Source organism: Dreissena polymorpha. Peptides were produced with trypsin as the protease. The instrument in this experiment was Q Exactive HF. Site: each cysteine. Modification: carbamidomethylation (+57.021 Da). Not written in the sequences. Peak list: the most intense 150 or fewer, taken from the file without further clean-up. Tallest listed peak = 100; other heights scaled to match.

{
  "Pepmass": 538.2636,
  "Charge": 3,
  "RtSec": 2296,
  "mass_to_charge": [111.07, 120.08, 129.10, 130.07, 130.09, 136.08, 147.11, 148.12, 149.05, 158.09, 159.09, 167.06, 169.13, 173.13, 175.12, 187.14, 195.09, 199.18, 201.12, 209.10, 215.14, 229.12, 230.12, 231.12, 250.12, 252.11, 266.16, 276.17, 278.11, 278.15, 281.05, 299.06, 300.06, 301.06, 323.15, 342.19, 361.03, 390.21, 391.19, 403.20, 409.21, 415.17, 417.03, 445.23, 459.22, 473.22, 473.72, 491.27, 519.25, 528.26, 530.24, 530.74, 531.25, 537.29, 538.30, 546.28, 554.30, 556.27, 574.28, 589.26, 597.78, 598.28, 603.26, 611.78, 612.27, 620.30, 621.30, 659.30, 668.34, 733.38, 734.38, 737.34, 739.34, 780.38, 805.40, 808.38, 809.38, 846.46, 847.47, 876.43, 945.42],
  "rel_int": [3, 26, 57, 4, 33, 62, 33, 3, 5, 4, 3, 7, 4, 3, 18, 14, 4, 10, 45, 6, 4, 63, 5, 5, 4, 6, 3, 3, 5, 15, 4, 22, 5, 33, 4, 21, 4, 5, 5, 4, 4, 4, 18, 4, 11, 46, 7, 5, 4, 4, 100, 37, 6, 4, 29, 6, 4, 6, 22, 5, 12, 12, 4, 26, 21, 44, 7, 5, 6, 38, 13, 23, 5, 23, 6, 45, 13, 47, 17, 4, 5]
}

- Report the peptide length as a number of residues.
  13 residues.

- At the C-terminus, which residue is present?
  K (lysine).

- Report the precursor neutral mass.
  1611.769 Da; that is (m/z − 1.00728) times 3.

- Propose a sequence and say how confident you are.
  1. RNAMTYAHNYLMK 0.99

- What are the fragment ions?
  129.10 y1-H2O+; 130.09 y1-NH3+; 136.08 imm Y; 147.11 y1+; 148.12 y1+ M+1; 209.10 int. AH; 250.12 int. NY-CO; 252.11 int. HN; 278.11 int. NY; 278.15 y2+; 323.15 int. AHN; 342.19 b3+; 391.19 int. NYL; 403.20 y6++; 415.17 int. HNY; 445.23 a4+; 473.22 b4+; 530.24 b9++; 530.74 b9++ M+1; 531.25 b9++ M+2; 546.28 a5+; 554.30 y4+; 556.27 b5-H2O+; 574.28 b5+; 603.26 b10-NH3++; 611.78 b10++; 612.27 b10++ M+1; 659.30 b11-H2O++; 668.34 y5+; 737.34 b6+; 780.38 a7+; 805.40 y6+; 808.38 b7+; 809.38 b7+ M+1; 876.43 y7+; 945.42 b8+